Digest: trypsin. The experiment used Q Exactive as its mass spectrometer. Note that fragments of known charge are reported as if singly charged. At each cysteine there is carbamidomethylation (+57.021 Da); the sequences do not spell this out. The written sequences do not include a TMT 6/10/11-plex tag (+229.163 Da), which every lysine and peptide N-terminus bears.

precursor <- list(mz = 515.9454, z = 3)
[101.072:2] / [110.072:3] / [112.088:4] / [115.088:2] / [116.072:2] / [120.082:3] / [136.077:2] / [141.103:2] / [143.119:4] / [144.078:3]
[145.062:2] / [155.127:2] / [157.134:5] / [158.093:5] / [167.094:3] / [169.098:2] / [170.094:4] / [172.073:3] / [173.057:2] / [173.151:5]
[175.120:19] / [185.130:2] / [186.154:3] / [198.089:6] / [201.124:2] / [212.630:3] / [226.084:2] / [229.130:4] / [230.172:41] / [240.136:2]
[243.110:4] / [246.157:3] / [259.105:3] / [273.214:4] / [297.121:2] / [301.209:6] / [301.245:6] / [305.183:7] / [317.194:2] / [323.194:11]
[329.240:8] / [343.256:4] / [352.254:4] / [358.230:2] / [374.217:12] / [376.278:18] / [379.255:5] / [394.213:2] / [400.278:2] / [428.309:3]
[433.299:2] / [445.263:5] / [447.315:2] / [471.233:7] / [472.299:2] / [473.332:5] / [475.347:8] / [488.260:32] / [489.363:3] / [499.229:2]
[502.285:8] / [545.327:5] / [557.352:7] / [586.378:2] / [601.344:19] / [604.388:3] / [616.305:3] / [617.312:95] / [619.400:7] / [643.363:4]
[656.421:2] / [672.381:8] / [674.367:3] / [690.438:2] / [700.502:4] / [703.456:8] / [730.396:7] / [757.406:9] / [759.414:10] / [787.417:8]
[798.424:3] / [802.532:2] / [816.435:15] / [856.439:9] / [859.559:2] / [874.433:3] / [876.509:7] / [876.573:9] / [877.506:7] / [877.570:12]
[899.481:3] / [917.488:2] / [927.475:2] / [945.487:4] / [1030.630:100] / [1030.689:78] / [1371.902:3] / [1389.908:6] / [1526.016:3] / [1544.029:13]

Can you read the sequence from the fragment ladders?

Charge 3+ and m/z 515.9454 put the neutral mass of the precursor at 1544.814 Da.

y series (read from the C-terminus; start 19.018, water plus a proton):
y1 175.120: +156.102 = R
y2 246.157: +71.037 = A
y3 317.194: +71.037 = A
y4 374.217: +57.023 = G
y5 488.260: +114.043 = N
y6 601.344: +113.084 = L/I
y7 672.381: +71.037 = A
y8 759.414: +87.033 = S
y9 816.435: +57.021 = G
Mass difference, last y ion to MH+: 729.39 = an unresolved gap

b-ion series, N-terminus onward, starting at 1.007 (a proton):
b1 301.209: +300.202 = A with the terminal +229.16
b2 358.230: +57.021 = G
b3 445.263: +87.033 = S
b4 502.285: +57.022 = G
b5 617.312: +115.027 = D
b6 730.396: +113.084 = L/I
b7 787.417: +57.021 = G
b9 945.487: +158.070 = perhaps A + S, or G + T (order unknown)

It matches AGSGDIGSAINGAAR, which is 1544.811 Da by calculation. These steps cannot tell L from I.

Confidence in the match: very high, 99%
Assignments: 175.120 [y1], 246.157 [y2], 317.194 [y3], 374.217 [y4], 488.260 [y5], 601.344 [y6], 672.381 [y7], 759.414 [y8], 816.435 [y9], 301.209 [b1], 358.230 [b2], 445.263 [b3], 502.285 [b4], 617.312 [b5], 730.396 [b6], 787.417 [b7], 945.487 [b9], 158.093 [y1-17], 229.130 [y2-17], 471.233 [y5-17], 798.424 [y9-18], 856.439 [b8-18], 927.475 [b9-18], 273.214 [a1], 917.488 [a9], 243.110 [internal NGA], 112.088 [R-17 immonium], 230.172 [tag ion]